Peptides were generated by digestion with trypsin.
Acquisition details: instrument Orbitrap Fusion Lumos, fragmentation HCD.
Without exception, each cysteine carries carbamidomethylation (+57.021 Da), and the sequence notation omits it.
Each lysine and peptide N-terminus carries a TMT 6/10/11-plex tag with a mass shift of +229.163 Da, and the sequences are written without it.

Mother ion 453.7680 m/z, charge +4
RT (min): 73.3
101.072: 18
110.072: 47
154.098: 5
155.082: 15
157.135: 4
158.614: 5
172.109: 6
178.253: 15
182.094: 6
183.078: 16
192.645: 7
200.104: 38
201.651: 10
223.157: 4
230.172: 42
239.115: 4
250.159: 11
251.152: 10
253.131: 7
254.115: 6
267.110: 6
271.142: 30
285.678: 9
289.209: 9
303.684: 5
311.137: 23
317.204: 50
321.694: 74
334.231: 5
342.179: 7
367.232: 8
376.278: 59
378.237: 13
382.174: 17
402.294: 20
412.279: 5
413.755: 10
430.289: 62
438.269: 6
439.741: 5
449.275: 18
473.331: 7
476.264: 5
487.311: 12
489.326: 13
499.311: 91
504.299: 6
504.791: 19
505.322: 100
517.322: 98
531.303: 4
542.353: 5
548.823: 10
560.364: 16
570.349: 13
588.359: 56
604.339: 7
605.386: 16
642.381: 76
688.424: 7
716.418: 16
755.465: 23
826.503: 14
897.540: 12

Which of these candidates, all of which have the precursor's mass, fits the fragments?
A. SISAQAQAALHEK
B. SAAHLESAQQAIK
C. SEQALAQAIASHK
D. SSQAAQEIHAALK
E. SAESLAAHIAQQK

Choice A (SISAQAQAALHEK). Ion types: b and y; matched: 16 for A, 2 for B, 2 for C, 2 for D and 2 for E.

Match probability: 0.99
Marked peaks:
| m/z | ion |
|---|---|
| 101.072 | imm(Q) |
| 110.072 | imm(H) |
| 172.109 | AQ-CO internal |
| 200.104 | AQ internal |
| 223.157 | LH-CO internal |
| 230.172 | cleaved tag |
| 239.115 | HE-CO internal |
| 251.152 | LH internal |
| 267.110 | HE internal |
| 271.142 | AQA internal |
| 289.209 | a(1) |
| 317.204 | b(1) |
| 321.694 | y(3) 2+ |
| 342.179 | AQAA internal |
| 376.278 | y(1) |
| 378.237 | y(4) 2+ |
| 402.294 | a(2) |
| 412.279 | b(2)-H2O |
| 413.755 | y(5) 2+ |
| 430.289 | b(2) |
| 449.275 | y(6) 2+ |
| 487.311 | y(2)-H2O |
| 489.326 | a(3) |
| 499.311 | b(3)-H2O |
| 504.299 | y(7)-H2O 2+ |
| 504.791 | y(7)-NH3 2+ |
| 505.322 | y(2) |
| 517.322 | b(3) |
| 548.823 | y(8) 2+ |
| 560.364 | a(4) |
| 570.349 | b(4)-H2O |
| 588.359 | b(4) |
| 604.339 | y(9)-NH3 2+ |
| 642.381 | y(3) |
| 688.424 | a(5) |
| 716.418 | b(5) |
| 755.465 | y(4) |
| 826.503 | y(5) |
| 897.540 | y(6) |